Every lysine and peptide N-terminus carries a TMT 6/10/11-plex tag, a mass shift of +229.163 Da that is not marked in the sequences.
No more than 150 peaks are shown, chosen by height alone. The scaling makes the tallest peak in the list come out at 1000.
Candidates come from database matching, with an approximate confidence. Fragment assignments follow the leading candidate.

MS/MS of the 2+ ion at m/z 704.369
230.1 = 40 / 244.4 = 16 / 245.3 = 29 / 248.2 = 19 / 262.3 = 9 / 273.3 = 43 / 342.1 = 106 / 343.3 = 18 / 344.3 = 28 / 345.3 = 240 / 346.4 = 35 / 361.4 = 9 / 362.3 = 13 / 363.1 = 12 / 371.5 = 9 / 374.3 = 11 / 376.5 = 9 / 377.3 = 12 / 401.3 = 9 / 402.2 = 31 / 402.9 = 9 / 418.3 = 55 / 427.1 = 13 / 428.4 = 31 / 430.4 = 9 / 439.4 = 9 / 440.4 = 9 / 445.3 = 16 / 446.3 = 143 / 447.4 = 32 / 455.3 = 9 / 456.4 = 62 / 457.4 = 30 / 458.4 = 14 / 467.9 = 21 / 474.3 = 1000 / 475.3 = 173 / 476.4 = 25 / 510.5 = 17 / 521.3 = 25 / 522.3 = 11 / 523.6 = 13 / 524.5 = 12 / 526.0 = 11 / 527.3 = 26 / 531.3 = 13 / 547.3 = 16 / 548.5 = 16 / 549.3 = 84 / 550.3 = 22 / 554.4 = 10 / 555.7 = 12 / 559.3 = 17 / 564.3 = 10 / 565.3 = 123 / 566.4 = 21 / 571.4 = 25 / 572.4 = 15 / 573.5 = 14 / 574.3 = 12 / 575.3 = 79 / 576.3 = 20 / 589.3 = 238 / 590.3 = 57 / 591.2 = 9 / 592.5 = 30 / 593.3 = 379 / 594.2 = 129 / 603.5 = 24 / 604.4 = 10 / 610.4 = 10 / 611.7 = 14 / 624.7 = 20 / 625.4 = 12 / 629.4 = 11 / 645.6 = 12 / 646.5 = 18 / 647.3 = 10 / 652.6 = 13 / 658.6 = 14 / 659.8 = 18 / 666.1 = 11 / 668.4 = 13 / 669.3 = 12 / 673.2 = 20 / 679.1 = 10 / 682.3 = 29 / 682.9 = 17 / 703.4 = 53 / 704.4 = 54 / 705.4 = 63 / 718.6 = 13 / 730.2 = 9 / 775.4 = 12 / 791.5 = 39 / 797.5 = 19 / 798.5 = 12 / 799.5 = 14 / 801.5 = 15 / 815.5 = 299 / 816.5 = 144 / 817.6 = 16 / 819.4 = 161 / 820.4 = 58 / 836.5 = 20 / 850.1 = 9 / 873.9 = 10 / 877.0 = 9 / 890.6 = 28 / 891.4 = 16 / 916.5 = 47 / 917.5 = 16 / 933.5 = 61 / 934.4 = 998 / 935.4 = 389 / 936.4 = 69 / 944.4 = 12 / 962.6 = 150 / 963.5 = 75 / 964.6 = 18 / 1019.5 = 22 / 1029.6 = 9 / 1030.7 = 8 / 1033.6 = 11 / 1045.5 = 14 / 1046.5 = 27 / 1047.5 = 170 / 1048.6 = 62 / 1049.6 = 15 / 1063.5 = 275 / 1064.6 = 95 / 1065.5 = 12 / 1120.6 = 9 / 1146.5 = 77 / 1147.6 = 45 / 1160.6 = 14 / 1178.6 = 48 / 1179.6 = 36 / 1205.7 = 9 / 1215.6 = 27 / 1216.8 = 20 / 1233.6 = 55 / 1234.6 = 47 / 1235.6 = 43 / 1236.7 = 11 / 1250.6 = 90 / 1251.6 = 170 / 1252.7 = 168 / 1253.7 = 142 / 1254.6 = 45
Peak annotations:
| m/z | ion |
|---|---|
| 345.3 | b1 |
| 418.3 | a2 |
| 446.3 | b2 |
| 447.4 | b2 iso1 |
| 456.4 | y4-H2O |
| 474.3 | y4 |
| 475.3 | y4 iso1 |
| 565.3 | a3 |
| 571.4 | y5-H2O |
| 575.3 | b3-H2O |
| 589.3 | y5 |
| 590.3 | y5 iso1 |
| 593.3 | b3 |
| 594.2 | b3 iso1 |
| 791.5 | a5 |
| 815.5 | y7 |
| 816.5 | y7 iso1 |
| 819.4 | b5 |
| 820.4 | b5 iso1 |
| 916.5 | b6-H2O |
| 917.5 | b6-H2O iso1 |
| 934.4 | b6 |
| 935.4 | b6 iso1 |
| 962.6 | y8 |
| 963.5 | y8 iso1 |
| 1019.5 | a7 |
| 1046.5 | y9-NH3 |
| 1047.5 | b7 |
| 1048.6 | b7 iso1 |
| 1063.5 | y9 |
| 1064.6 | y9 iso1 |
| 1146.5 | b8 |
| 1147.6 | b8 iso1 |
| 1215.6 | b9-H2O |
| 1216.8 | b9-H2O iso1 |
| 1233.6 | b9 |
| 1234.6 | b9 iso1 |
Top candidate: DTFPEDIVSR - 99%
Elemental formula: C59[13C]4H99N14[15N]O21 | Share of listed intensity explained: 69% | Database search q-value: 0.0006 | From protein: Lysine-specific demethylase 4C (KDM4C, Q9H3R0) | Residues: 920-929 | Organism: Homo sapiens | Precursor neutral mass: 1406.723 Da

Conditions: The specimen is from Homo sapiens. Sample details: extract: KDM4C chromatin immunoprecipitation (RIME). Protease used: trypsin. The instrument in this experiment was LTQ Orbitrap Velos; ions were fragmented by CID. Low-resolution MS/MS; allow 0.5 m/z on fragment masses.